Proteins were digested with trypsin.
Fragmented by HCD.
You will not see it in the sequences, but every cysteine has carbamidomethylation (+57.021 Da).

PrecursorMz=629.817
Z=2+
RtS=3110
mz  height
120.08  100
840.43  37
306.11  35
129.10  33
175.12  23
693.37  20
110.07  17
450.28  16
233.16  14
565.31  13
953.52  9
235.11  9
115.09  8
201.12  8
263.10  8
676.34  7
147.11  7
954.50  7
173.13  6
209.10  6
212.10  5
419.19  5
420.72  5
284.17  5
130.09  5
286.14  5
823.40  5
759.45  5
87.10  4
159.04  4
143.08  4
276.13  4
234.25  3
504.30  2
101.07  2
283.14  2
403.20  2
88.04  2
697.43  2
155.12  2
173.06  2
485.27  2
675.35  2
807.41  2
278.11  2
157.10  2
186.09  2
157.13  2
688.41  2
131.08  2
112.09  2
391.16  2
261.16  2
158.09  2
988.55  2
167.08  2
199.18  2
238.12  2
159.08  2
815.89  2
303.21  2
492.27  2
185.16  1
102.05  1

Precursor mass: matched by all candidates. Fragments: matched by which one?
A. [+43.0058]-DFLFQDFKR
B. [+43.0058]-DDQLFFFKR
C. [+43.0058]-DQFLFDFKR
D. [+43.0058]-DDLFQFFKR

The answer is A.

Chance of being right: 0.99
Peak annotations:
88.04	Imm-D
101.07	Imm-Q
112.09	Imm-R-NH3
120.08	Imm-F
158.09	y1-NH3
159.04	b1
175.12	y1
233.16	internal FL-CO
235.11	internal DF-CO
261.16	internal FL
263.10	internal DF
276.13	internal FQ
278.11	a2
303.21	y2
306.11	b2
419.19	b3
420.72	y6(2+)
450.28	y3
565.31	y4
675.35	y5-H2O
676.34	y5-NH3
693.37	y5
823.40	y6-NH3
840.43	y6
953.52	y7